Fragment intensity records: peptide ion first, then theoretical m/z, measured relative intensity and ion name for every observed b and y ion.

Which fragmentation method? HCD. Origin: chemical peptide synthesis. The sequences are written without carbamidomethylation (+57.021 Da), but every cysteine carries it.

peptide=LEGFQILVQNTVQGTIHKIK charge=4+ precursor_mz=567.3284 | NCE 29
  {147.1128, 19} <y1>
  {243.1339, 9} <b2>
  {260.1969, 13} <y2>
  {263.1790, 6} <y4²⁺>
  {300.1554, 9} <b3>
  {447.2238, 12} <b4>
  {512.3191, 14} <y9²⁺>
  {525.3508, 9} <y4>
  {562.8430, 16} <y10²⁺>
  {575.2824, 45} <b5>
  {619.8644, 48} <y11²⁺>
  {675.3932, 77} <y18³⁺>
  {683.8937, 66} <y12²⁺>
  {688.3665, 77} <b6>
  {733.4279, 100} <y13²⁺>
  {789.9699, 41} <y14²⁺>
  {796.5040, 21} <y7>
  {801.4505, 26} <b7>
  {846.5120, 11} <y15²⁺>
  {924.5625, 21} <y8>
  {1023.6309, 8} <y9>
  {1238.7216, 6} <y11>

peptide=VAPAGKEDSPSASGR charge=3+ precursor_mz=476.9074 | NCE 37
  {171.1128, 36} <b2>
  {175.1190, 17} <y1>
  {287.6508, 29} <y6²⁺>
  {319.1725, 31} <y3>
  {331.1668, 6} <y7²⁺>
  {390.2096, 36} <y4>
  {477.2416, 100} <y5>
  {517.2491, 16} <y10²⁺>
  {545.7598, 19} <y11²⁺>
  {574.2944, 84} <y6>
  {581.2784, 34} <y12²⁺>
  {629.8047, 22} <y13²⁺>
  {661.3264, 46} <y7>
  {776.3533, 40} <y8>
  {905.3959, 48} <y9>
  {1090.5123, 11} <y11>

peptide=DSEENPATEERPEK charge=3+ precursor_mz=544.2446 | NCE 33
  {147.1128, 11} <y1>
  {187.1077, 1} <y3²⁺>
  {203.0663, 19} <b2>
  {329.6796, 2} <y5²⁺>
  {332.1089, 4} <b3>
  {373.2082, 7} <y3>
  {394.2009, 1} <y6²⁺>
  {444.7247, 9} <y7²⁺>
  {461.1514, 4} <b4>
  {480.2433, 7} <y8²⁺>
  {528.7697, 100} <y9²⁺>
  {575.1943, 4} <b5>
  {585.7911, 27} <y10²⁺>
  {650.3124, 17} <y11²⁺>
  {658.3519, 14} <y5>
  {672.2471, 1} <b6>
  {714.8337, 18} <y12²⁺>
  {787.3945, 16} <y6>
  {888.4421, 40} <y7>
  {959.4792, 15} <y8>
  {1056.5320, 24} <y9>
  {1170.5750, 1} <y10>

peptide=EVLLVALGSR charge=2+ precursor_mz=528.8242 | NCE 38
  {175.1190, 14} <y1>
  {229.1183, 71} <b2>
  {262.1510, 4} <y2>
  {301.6847, 1} <y6²⁺>
  {319.1725, 26} <y3>
  {342.2024, 29} <b3>
  {358.2267, 1} <y7²⁺>
  {432.2565, 26} <y4>
  {455.2864, 5} <b4>
  {503.2936, 94} <y5>
  {554.3548, 1} <b5>
  {602.3621, 100} <y6>
  {625.3920, 1} <b6>
  {715.4461, 51} <y7>
  {828.5302, 42} <y8>
  {927.5986, 1} <y9>

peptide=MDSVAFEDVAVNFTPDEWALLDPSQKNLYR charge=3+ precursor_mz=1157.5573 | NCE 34
  {175.1190, 8} <y1>
  {247.0747, 11} <b2>
  {334.1067, 19} <b3>
  {338.1823, 4} <y2>
  {433.1751, 5} <b4>
  {451.2664, 5} <y3>
  {565.3093, 6} <y4>
  {617.3329, 5} <y10²⁺>
  {693.4042, 5} <y5>
  {780.3232, 3} <b7>
  {821.4628, 3} <y6>
  {972.9943, 11} <y16²⁺>
  {1005.5476, 100} <y8>
  {1023.5182, 9} <y17²⁺>
  {1120.5746, 19} <y9>
  {1233.6586, 9} <y10>
  {1288.6608, 3} <y22²⁺>
  {1417.7798, 9} <y12>
  {1603.8591, 5} <y13>
  {1944.9814, 7} <y16>

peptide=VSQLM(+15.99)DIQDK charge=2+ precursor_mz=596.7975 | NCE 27
  {147.1128, 100} <y1>
  {187.1077, 61} <b2>
  {262.1397, 45} <y2>
  {315.1663, 47} <b3>
  {390.1983, 38} <y3>
  {428.2504, 22} <b4>
  {439.7180, 13} <y7²⁺>
  {503.7473, 43} <y8²⁺>
  {547.2634, 92} <y9²⁺>
  {575.2858, 73} <b5>
  {618.3093, 56} <y5>
  {765.3447, 87} <y6>
  {878.4288, 99} <y7>
  {1006.4874, 35} <y8>
  {1093.5194, 34} <y9>

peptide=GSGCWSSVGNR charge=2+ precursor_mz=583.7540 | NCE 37
  {145.0608, 9} <b2>
  {175.1190, 29} <y1>
  {289.1619, 3} <y2>
  {346.1833, 25} <y3>
  {362.1129, 4} <b4>
  {445.2518, 17} <y4>
  {532.2838, 41} <y5>
  {619.3158, 100} <y6>
  {805.3951, 74} <y7>
  {965.4258, 7} <y8>
  {1022.4473, 7} <y9>

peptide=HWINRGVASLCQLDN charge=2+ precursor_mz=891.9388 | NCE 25
  {324.1455, 47} <b2>
  {437.2296, 14} <b3>
  {649.2610, 11} <y5>
  {711.8566, 55} <b12²⁺>
  {768.3986, 56} <b13²⁺>
  {823.4094, 9} <y14²⁺>
  {825.9121, 100} <b14²⁺>
  {863.4635, 14} <b7>
  {934.5006, 13} <b8>
  {1134.6167, 25} <b10>
  {1459.7322, 24} <y13>

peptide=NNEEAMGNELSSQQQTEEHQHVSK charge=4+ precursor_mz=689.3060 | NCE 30
  {147.1128, 2} <y1>
  {229.0931, 10} <b2>
  {234.1448, 8} <y2>
  {333.2133, 4} <y3>
  {358.1357, 7} <b3>
  {470.2722, 6} <y4>
  {487.1783, 6} <b4>
  {522.5816, 1} <y13³⁺>
  {547.7649, 1} <y9²⁺>
  {558.2155, 13} <b5>
  {589.2870, 1} <y15³⁺>
  {598.3307, 5} <y5>
  {611.7942, 4} <y10²⁺>
  {675.8235, 8} <y11²⁺>
  {689.2559, 58} <b6>
  {735.3896, 5} <y6>
  {739.8528, 8} <y12²⁺>
  {746.2774, 4} <b7>
  {783.3688, 30} <y13²⁺>
  {826.8848, 100} <y14²⁺>
  {860.3203, 4} <b8>
  {864.4323, 4} <y7>
  {883.4268, 32} <y15²⁺>
  {947.9481, 5} <y16²⁺>
  {989.3629, 18} <b9>
  {993.4749, 4} <y8>
  {1033.4803, 6} <y18²⁺>
  {1094.5225, 10} <y9>
  {1222.5811, 3} <y10>